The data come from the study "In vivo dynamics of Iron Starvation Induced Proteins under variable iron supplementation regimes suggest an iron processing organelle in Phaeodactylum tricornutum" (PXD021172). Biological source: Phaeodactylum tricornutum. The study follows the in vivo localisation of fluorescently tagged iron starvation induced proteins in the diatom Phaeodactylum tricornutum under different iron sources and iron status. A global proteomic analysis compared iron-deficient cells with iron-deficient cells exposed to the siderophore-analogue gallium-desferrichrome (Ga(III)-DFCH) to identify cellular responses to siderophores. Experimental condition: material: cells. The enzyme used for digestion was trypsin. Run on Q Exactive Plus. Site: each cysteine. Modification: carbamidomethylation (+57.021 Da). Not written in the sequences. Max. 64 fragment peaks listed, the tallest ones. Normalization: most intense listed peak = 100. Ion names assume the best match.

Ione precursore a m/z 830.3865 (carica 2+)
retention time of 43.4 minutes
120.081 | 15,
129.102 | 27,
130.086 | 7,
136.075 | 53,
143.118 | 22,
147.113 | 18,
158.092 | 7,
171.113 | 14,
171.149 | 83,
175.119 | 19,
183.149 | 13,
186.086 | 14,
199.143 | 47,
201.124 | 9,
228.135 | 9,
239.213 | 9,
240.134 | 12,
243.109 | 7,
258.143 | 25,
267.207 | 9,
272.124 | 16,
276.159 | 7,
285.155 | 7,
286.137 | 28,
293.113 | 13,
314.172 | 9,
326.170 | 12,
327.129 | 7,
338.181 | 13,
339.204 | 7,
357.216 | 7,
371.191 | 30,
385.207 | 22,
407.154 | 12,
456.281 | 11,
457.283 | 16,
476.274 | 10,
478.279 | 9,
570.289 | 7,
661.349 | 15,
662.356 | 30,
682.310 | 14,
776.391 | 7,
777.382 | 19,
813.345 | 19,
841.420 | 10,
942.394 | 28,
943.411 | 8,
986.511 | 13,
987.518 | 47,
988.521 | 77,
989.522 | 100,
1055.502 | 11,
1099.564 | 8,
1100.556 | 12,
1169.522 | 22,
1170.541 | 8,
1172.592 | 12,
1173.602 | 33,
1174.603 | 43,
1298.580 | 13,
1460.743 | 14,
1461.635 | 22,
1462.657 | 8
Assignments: y1 +R at 175.12, y2 +Y at 338.18, y5 +SQE at 682.31, y6 +M at 813.35, y7 +E at 942.39, y8 +L at 1055.50, y9 +N at 1169.52, y10 +E at 1298.58, y11 +Y at 1461.64, b2 +VV at 199.14, y1-17 at 158.09, a2 at 171.15, internal YEN at 407.15, imm(Y) at 136.08
Hits:
1. VVYENLEMSQEYR - 99%
Molecular formula: C72H110N18O25S | Monoisotopic mass: 1658.7610 Da | Cleavages seen: 9 of 12 | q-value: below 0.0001 | Protein: NADH dehydrogenase subunit 9-ribosomal protein S14 fusion protein (nad9-rps14, A0A6G7IVZ7) | Residues: 159-171 | Neutral mass: 1658.758 Da